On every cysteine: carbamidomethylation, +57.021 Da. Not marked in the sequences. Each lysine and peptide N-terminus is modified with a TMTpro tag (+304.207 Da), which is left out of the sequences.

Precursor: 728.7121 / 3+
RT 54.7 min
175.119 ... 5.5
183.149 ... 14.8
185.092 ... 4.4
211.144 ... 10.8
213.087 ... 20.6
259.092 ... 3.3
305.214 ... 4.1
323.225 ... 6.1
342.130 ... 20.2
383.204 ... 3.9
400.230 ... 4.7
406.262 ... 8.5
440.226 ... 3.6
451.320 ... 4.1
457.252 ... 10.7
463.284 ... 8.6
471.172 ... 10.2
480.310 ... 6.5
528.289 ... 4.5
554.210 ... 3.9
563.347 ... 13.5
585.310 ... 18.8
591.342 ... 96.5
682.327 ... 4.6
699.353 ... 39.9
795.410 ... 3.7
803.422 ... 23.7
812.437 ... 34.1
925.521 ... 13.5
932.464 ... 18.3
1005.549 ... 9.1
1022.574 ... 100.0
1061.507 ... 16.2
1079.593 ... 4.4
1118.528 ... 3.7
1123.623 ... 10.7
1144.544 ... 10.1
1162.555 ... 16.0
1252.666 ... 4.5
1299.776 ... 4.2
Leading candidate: TGQPDEETPLLNGAGPGAR [0.99]
Mass error: +0.1 ppm
Matched intensity: 95%
Backbone bonds with an ion: 15 of 18
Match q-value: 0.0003
Protein match: H(+)/Cl(-) exchange transporter 7 (Clcn7, P51799)
Position in protein: 27-45
Species: Rattus norvegicus
Residues whose order the peaks leave open: P4-D5, P16-A18
Identified fragments: {"1022.574": "y11", "591.342": "b3", "699.353": "y8", "812.437": "y9", "803.422": "b5", "213.087": "int PD", "342.130": "int PDE", "585.310": "y7", "932.464": "b6", "1061.507": "b7", "1162.555": "b8", "183.149": "int PL-CO", "925.521": "y10", "563.347": "a3", "211.144": "int PL", "457.252": "y5", "1123.623": "y12", "471.172": "int PDEE", "1144.544": "b8-H2O", "1005.549": "y11-NH3", "463.284": "b2", "406.262": "b1", "175.119": "y1", "400.230": "y4", "682.327": "y8-NH3", "1252.666": "y13", "528.289": "y6", "185.092": "int PD-CO", "305.214": "whole tag", "383.204": "y4-NH3", "795.410": "y9-NH3", "440.226": "y5-NH3", "259.092": "int EE"}

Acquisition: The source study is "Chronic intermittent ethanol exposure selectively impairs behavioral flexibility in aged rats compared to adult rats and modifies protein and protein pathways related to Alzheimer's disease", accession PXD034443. Material from Rattus norvegicus was analysed. Conditions of this sample: material: hippocampus; time: aged (70 weeks old at start); tmt mix: ethanol gavage and water gavage rats; fraction: 13. The protease used was trypsin. Instrument = Q Exactive HF.